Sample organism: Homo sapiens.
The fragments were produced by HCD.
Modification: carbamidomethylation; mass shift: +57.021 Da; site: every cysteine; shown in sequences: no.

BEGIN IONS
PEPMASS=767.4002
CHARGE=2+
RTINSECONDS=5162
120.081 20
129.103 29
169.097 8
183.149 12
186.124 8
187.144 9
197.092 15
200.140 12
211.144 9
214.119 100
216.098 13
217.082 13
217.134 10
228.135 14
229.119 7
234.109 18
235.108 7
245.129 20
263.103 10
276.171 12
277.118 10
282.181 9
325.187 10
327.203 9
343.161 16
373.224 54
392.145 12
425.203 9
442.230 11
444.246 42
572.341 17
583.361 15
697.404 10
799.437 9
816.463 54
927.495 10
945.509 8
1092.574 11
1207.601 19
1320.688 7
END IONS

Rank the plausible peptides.
VNIDFEPFKPINT, 0.99

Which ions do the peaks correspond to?
120.081 immonium F; 183.149 internal PI-CO; 186.124 a2+; 197.092 b2-NH3+; 200.140 internal NI-CO; 211.144 internal PI; 214.119 b2+; 216.098 y2-H2O+; 217.082 y2-NH3+; 217.134 internal PF-CO; 228.135 internal NI; 229.119 internal ID; 234.109 y2+; 235.108 internal DF-CO; 245.129 internal PF; 263.103 internal DF; 276.171 internal FK; 277.118 internal FE; 325.187 internal PIN; 327.203 b3+; 343.161 internal NID; 373.224 internal PFK; 392.145 internal DFE; 425.203 b4-NH3+; 442.230 b4+; 444.246 y4+; 572.341 y5+; 583.361 internal PFKPI; 697.404 internal PFKPIN; 799.437 y7-NH3+; 816.463 y7+; 927.495 y8-H2O+; 945.509 y8+; 1092.574 y9+; 1207.601 y10+; 1320.688 y11+

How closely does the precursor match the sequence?
Compared with the calculated m/z (767.4010), the error amounts to -1.1 ppm.

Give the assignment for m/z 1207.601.
The ion at m/z 1207.601 is y10+, corresponding to the last 10 residues (DFEPFKPINT), charge 1+.

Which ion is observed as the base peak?
What appears at m/z 214.119 is b2+, namely the first 2 residues (VN), charge 1+.

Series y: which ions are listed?
y2, y4, y5, y7, y8, y9, y10 and y11.